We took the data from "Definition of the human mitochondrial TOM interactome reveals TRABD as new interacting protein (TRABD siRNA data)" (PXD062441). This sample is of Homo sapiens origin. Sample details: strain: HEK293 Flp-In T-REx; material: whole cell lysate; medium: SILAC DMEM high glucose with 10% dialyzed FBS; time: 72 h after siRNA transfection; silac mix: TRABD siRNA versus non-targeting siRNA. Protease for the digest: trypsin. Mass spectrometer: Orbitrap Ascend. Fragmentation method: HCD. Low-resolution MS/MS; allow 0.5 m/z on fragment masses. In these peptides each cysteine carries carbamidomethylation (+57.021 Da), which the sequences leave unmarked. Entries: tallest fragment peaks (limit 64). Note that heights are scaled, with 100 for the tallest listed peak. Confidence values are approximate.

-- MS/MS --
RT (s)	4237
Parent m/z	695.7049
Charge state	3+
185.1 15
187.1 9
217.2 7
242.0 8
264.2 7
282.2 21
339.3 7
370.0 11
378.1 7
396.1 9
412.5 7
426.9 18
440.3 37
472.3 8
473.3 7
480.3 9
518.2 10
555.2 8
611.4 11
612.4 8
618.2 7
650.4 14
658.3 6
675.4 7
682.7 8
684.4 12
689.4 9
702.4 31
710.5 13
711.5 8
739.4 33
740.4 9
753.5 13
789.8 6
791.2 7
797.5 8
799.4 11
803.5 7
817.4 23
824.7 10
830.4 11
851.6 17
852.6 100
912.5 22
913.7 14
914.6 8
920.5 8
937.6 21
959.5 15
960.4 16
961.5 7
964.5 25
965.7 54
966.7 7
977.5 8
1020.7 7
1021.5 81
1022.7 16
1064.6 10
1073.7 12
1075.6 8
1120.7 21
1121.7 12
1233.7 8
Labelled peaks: {"b8": 852.6, "y9": 1021.5, "b9": 965.7, "y4": 440.3, "b7": 739.4, "y6": 702.4, "y8": 964.5, "y7": 817.4, "y10": 1120.7, "y2": 282.2, "b8²⁺": 426.9, "y9 isotope": 1022.7, "y18²⁺": 960.4, "y1": 185.1, "b6-H2O": 650.4, "y6-H2O": 684.4, "y7-H2O": 799.4, "b10": 1064.6, "b7 isotope": 740.4, "y5": 555.2, "y11": 1233.7, "b9 isotope": 966.7}
Hits:
1. R(+10)PFGISALIVGFDFDGTPR(+10)	99%
Mods: a heavy SILAC label on R1 and a heavy SILAC label on R19
Calculated monoisotopic mass: 2084.0958 Da
Matched intensity: 59%
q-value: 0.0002
Protein: Proteasome subunit alpha type-7 (PSMA7, O14818)
Residues: 125-143
Taxon: Homo sapiens